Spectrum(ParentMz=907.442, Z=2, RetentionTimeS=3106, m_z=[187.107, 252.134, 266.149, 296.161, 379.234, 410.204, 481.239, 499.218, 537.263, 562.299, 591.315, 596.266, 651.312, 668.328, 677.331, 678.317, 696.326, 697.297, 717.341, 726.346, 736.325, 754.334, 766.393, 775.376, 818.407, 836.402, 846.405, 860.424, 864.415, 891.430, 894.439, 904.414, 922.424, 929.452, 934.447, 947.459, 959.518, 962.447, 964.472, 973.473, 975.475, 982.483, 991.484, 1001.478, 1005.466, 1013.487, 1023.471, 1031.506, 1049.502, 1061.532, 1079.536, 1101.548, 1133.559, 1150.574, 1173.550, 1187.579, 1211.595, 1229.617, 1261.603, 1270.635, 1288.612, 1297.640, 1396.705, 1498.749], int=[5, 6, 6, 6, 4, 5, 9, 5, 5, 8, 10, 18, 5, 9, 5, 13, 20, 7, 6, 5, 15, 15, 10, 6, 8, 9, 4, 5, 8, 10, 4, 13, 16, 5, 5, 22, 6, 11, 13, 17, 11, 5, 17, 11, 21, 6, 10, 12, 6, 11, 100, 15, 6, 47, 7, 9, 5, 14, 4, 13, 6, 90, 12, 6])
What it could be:
1. QGMTVFAPTDNAFSSLK (prob. 90%)
Intensity explained: 37% | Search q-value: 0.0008 | Neutral mass: 1812.869 Da | Residues whose order the peaks leave open: Q1-T4, T9-K17
Marked peaks: y9+ 982.483 | y10+ 1079.536 | y11+ 1150.574 | y12+ 1297.640 | y13+ 1396.705 | y8-NH3+ 864.415 | y9-H2O+ 964.472 | y10-H2O+ 1061.532 | b7-H2O+ 717.341 | int(PTDNA) 499.218

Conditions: Digest: trypsin. Recorded on Q Exactive.